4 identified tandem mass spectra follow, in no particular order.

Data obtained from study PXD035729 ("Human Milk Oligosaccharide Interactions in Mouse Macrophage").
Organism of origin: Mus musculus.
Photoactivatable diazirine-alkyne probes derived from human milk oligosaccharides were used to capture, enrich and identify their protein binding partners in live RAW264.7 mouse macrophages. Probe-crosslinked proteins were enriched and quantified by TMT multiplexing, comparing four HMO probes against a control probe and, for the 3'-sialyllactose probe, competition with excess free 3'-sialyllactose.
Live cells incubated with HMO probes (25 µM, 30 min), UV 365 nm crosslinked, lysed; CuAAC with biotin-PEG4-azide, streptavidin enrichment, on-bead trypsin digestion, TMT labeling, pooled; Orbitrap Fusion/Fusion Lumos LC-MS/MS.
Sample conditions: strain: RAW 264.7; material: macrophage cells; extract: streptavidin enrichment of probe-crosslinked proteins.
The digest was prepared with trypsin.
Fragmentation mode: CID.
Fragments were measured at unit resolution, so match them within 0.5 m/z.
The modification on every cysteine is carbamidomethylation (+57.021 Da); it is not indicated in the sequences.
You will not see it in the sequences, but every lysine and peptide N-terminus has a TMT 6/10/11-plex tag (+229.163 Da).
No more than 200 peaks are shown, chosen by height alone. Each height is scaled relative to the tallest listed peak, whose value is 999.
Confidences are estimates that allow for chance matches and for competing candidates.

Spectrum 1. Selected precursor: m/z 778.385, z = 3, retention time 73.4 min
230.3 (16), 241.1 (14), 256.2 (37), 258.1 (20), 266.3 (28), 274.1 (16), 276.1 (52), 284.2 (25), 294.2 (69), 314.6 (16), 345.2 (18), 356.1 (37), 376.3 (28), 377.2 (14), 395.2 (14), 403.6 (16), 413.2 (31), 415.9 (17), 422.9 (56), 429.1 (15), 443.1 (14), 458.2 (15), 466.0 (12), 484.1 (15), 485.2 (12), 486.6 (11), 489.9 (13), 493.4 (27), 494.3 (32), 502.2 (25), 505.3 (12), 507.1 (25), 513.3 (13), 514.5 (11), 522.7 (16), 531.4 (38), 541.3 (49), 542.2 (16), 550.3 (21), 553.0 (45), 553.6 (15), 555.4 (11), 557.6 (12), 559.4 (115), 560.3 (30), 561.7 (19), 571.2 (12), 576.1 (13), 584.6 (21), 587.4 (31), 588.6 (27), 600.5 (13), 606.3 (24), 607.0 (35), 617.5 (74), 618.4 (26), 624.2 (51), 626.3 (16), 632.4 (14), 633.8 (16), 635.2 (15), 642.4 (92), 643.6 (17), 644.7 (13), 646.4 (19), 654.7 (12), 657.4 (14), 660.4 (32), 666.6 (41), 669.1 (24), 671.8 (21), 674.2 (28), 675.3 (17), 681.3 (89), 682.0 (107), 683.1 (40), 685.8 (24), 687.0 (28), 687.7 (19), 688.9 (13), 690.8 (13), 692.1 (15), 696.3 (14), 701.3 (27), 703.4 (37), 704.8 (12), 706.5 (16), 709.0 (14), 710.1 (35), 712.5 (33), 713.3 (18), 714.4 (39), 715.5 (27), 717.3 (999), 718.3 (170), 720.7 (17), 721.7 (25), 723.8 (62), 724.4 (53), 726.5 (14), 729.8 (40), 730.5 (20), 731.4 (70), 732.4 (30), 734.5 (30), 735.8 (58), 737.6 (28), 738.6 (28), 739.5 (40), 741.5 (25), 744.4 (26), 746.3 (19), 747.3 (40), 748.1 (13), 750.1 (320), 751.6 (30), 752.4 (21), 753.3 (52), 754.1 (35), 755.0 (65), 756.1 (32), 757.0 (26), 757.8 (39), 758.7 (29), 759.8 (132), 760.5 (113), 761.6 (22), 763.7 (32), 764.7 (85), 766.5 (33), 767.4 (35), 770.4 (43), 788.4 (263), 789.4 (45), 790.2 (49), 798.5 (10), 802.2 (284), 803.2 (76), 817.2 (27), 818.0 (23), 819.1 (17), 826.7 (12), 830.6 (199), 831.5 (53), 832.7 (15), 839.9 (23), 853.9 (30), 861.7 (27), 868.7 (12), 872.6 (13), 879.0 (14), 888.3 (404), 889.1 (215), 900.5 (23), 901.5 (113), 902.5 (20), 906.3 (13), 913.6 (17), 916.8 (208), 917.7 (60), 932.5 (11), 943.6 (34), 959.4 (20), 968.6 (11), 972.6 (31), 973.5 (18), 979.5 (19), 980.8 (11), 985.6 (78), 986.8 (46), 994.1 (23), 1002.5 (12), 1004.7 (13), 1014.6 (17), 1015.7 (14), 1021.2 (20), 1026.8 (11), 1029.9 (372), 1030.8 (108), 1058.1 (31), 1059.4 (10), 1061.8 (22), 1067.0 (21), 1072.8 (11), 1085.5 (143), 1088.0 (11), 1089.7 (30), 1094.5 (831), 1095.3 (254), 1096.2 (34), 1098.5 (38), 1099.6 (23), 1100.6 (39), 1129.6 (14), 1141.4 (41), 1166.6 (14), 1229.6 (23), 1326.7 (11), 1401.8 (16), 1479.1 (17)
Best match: KPCPYEQALGGDGPEEQ
Probability correct: 99%
Explained intensity: 43%
Observed mass: 2332.133 Da
Stretches of unproven order: K1-Y5, P14-E15
Annotated peaks: 276.1 is y2, 502.2 is y4, 559.4 is y5, 560.3 is y5 13C, 681.3 is b7^2, 717.3 is b8^2, 731.4 is y7, 732.4 is y7 13C, 764.7 is b9-H2O^2, 788.4 is y8, 789.4 is y8 13C, 802.2 is b10^2, 830.6 is b11^2, 888.3 is b12^2, 901.5 is y9, 902.5 is y9 13C, 916.8 is b13^2, 972.6 is y10, 973.5 is y10 13C, 1029.9 is b15^2, 1094.5 is b16^2, 1100.6 is y11, 1229.6 is y12

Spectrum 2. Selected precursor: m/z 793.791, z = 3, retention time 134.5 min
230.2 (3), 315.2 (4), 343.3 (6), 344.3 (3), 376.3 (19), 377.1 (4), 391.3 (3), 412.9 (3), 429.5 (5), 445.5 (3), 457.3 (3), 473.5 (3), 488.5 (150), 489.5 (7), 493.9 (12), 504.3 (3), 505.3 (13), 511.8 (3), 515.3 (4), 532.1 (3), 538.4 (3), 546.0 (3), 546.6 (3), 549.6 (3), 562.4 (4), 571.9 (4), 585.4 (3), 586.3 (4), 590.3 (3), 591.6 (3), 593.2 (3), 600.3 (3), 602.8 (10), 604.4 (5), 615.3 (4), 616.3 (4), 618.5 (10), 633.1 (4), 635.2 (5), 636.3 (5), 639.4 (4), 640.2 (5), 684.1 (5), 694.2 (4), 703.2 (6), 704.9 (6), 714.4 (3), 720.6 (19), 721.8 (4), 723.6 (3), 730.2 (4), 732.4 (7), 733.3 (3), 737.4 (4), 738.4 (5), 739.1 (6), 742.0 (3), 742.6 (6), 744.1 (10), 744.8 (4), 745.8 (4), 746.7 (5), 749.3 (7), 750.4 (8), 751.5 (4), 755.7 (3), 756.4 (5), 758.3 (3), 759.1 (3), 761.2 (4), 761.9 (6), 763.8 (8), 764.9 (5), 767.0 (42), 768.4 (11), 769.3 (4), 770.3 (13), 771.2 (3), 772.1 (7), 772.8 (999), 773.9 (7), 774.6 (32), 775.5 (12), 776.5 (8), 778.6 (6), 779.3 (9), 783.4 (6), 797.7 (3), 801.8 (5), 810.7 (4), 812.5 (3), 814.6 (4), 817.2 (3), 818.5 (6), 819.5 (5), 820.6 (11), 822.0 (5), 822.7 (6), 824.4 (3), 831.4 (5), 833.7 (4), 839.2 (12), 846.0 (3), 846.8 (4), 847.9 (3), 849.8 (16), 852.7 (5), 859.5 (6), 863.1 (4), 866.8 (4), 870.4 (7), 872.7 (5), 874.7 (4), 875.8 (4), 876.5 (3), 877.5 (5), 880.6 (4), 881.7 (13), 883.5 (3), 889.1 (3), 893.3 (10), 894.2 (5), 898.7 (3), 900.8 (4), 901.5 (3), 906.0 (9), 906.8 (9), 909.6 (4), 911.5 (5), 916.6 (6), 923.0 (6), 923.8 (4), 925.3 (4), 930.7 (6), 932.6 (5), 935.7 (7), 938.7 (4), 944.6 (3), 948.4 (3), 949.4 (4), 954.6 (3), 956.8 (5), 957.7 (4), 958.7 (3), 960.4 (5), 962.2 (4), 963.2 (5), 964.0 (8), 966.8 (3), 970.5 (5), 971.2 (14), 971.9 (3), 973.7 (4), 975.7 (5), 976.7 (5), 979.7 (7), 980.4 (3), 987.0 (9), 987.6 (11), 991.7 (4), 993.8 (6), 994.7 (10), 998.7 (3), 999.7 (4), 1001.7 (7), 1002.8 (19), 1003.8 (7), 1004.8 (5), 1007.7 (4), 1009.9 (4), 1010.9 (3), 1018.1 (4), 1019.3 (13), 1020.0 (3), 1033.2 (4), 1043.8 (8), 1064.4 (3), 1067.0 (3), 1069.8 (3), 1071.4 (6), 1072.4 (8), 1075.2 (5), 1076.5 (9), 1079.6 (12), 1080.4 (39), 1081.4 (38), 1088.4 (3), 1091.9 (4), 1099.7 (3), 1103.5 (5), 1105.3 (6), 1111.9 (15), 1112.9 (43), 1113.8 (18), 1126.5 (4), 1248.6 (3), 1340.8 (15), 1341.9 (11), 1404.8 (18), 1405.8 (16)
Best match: LNM[+15.9949]VEACLLDKLEK
Probability correct: 90%
Explained intensity: 7%
Observed mass: 2378.351 Da
Stretches of unproven order: L1-E5, A6-D10, K11-K14
Annotated peaks: 488.5 is y4^2, 774.6 is y9^2

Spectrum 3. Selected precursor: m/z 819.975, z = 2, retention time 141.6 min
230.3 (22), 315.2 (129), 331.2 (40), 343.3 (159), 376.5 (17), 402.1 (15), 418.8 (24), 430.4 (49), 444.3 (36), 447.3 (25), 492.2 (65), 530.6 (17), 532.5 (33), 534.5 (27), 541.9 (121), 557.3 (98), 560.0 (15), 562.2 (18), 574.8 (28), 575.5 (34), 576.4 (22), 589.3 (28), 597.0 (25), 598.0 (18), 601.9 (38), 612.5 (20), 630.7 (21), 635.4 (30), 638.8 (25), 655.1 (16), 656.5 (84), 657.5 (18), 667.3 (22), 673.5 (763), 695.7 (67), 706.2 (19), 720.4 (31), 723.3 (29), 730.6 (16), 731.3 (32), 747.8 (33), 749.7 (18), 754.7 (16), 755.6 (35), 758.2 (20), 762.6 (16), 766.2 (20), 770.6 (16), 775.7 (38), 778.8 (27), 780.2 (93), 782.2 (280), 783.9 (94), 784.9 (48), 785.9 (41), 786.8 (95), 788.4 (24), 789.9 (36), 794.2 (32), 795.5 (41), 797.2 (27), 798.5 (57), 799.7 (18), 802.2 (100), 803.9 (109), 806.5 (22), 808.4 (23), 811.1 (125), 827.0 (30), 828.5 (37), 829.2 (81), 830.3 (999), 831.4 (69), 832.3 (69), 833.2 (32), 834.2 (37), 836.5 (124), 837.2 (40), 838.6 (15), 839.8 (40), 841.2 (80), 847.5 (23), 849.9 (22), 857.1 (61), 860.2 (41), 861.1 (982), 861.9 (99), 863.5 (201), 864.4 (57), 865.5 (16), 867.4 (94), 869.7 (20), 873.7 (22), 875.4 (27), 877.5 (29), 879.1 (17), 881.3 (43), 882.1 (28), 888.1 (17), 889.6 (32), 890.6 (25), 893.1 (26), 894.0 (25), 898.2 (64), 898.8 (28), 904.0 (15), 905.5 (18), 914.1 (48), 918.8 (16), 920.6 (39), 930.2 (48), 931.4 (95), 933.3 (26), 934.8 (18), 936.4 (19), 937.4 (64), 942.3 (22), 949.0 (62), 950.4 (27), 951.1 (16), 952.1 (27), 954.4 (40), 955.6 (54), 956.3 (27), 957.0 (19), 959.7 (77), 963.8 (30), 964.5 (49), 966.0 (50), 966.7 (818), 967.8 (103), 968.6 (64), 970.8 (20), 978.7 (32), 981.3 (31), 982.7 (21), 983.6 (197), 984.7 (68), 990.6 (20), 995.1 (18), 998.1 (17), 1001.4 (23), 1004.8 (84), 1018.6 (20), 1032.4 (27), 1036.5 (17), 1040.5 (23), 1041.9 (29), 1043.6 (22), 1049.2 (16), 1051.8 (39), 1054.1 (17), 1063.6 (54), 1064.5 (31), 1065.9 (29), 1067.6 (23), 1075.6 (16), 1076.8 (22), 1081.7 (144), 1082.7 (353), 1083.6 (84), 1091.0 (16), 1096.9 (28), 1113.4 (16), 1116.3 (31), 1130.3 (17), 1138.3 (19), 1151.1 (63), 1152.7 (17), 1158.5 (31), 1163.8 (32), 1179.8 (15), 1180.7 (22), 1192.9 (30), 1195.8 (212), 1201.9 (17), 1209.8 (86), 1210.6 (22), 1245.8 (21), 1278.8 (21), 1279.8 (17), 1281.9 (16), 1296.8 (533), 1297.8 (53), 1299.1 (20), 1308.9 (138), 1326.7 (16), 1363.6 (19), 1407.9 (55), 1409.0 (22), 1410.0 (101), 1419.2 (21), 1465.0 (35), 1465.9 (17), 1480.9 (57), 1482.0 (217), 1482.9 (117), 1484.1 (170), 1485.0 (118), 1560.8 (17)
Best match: LSQDYFVLLVGR
Probability correct: 99%
Explained intensity: 34%
Observed mass: 1637.935 Da
Stretches of unproven order: none
Annotated peaks: 315.2 is a1, 343.3 is b1, 430.4 is b2, 557.3 is y5, 656.5 is y6, 657.5 is y6 13C, 673.5 is b4, 811.1 is prec-H2O^2, 836.5 is b5, 966.7 is y8, 967.8 is y8 13C, 983.6 is b6, 984.7 is b6 13C, 1081.7 is y9, 1082.7 is b7, 1083.6 is b7 13C, 1195.8 is b8, 1209.8 is y10, 1210.6 is y10 13C, 1278.8 is y11-H2O, 1296.8 is y11, 1297.8 is y11 13C, 1308.9 is b9, 1407.9 is b10, 1409.0 is b10 13C, 1465.0 is b11, 1465.9 is b11 13C

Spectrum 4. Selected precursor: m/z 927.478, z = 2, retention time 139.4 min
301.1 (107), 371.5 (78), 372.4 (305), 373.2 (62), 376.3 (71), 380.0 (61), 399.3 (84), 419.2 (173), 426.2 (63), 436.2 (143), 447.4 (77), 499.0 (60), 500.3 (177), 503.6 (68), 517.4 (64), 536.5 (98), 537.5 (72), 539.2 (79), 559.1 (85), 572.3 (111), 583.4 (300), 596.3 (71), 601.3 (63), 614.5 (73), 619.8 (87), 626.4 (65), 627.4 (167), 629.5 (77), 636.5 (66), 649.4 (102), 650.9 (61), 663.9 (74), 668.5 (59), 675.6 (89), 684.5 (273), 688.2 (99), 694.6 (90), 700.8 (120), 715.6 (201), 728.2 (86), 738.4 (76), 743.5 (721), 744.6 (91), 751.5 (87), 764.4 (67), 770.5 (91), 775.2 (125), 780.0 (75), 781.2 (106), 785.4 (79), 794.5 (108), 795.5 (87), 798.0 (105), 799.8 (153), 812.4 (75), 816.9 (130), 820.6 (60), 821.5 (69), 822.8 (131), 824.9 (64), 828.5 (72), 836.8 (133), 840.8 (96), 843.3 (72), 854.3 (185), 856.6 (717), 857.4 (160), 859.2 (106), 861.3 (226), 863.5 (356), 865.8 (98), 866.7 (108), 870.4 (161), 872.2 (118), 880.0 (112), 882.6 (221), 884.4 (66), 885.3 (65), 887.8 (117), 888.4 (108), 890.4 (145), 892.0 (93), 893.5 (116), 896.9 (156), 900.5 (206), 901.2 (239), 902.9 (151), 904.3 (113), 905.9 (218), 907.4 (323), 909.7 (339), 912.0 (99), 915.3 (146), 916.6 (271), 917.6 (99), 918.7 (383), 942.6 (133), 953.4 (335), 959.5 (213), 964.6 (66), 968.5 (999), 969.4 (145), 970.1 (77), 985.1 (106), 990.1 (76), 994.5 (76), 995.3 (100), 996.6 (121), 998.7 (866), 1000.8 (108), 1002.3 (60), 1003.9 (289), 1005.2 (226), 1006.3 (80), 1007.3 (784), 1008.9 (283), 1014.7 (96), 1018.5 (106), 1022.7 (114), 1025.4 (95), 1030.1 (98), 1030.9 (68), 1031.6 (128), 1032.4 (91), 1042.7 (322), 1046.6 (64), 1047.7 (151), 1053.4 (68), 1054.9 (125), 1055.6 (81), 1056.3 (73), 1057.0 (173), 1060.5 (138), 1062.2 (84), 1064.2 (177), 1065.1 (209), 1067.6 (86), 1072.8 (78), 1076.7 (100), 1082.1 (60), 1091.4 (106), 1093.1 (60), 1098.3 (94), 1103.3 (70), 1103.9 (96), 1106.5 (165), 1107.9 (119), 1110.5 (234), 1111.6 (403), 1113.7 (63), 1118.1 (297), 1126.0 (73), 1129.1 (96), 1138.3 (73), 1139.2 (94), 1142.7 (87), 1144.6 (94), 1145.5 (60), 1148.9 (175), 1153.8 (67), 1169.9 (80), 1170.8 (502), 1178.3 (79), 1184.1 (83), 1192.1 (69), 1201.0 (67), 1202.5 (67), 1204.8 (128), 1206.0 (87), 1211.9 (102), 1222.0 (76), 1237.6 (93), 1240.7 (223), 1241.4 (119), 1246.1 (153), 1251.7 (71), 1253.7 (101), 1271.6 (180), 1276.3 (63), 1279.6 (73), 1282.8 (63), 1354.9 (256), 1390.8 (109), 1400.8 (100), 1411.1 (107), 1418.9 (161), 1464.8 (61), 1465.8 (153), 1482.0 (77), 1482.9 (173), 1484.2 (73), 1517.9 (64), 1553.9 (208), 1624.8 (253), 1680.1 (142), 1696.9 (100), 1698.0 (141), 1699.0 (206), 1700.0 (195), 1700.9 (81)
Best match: AAQNEIWQTFFGGR
Probability correct: 99%
Explained intensity: 25%
Observed mass: 1852.941 Da
Stretches of unproven order: F11-R14
Annotated peaks: 372.4 is b2, 436.2 is y4, 583.4 is y5, 614.5 is b4, 684.5 is y6, 715.6 is a5, 743.5 is b5, 744.6 is b5 13C, 794.5 is y7-H2O, 812.4 is y7, 828.5 is a6, 856.6 is b6, 857.4 is b6 13C, 918.7 is prec-H2O^2, 998.7 is y8, 1042.7 is b7, 1111.6 is y9, 1153.8 is b8-NH3, 1170.8 is b8, 1240.7 is y10, 1253.7 is b9-H2O, 1354.9 is y11, 1418.9 is b10, 1464.8 is y12-H2O, 1465.8 is y12-NH3, 1482.9 is y12, 1553.9 is y13